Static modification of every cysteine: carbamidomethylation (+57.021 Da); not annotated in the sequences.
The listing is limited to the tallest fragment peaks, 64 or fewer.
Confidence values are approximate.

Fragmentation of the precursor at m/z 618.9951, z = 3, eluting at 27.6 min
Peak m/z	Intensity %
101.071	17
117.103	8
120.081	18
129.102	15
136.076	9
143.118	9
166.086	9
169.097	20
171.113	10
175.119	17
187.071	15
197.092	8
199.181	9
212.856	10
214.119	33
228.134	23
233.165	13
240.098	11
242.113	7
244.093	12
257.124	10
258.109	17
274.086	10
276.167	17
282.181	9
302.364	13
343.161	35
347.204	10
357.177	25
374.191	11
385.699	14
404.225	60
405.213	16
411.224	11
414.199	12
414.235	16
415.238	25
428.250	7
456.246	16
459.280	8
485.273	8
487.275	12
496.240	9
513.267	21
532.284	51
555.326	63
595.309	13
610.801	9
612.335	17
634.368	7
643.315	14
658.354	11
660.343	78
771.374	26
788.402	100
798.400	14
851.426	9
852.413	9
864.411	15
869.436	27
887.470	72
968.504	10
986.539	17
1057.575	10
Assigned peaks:
ion	m/z
y(1)	175.119
y(2)	276.167
y(3)	347.204
y(4)	404.225
y(5)	532.284
y(6)	660.343
y(7)	788.402
y(8)	887.470
y(9)	986.539
y(10)	1057.575
b(2)	214.119
b(3)	343.161
b(4)	456.246
b(5)	513.267
b(6)	612.335
b(8)	798.400
b(9)	869.436
b(10)	968.504
y(6)-17	643.315
y(7)-17	771.374
y(7)-18^2	385.699
b(2)-17	197.092
b(5)-17	496.240
b(6)-17	595.309
b(9)-18	851.426
b(9)-17	852.413
a(4)	428.250
a(5)	485.273
int LG-28	143.118
int LG	171.113
int GE	187.071
int VQ	228.134
int GEA-18	240.098
int NE	244.093
int QQ	257.124
int GEA	258.109
int NEL	357.177
int NELG	414.199
imm(Q)	101.071
Assignment: VNELGVGEAVVQQQGATR (99%)
Chemical formula: C77H131N25O28
Precursor error: +2.1 ppm
Intensity explained: 71%
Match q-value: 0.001
Source protein: Protein translocase subunit SecD (secD, A0A128WSD9)
Taxon: Legionella pneumophila
Neutral mass: 1853.963 Da

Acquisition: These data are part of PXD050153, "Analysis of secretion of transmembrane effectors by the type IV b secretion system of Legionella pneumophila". Organism(s): Legionella pneumophila. Proteolysis was carried out with trypsin. The mass spectrometer used was Q Exactive, with HCD as the fragmentation method.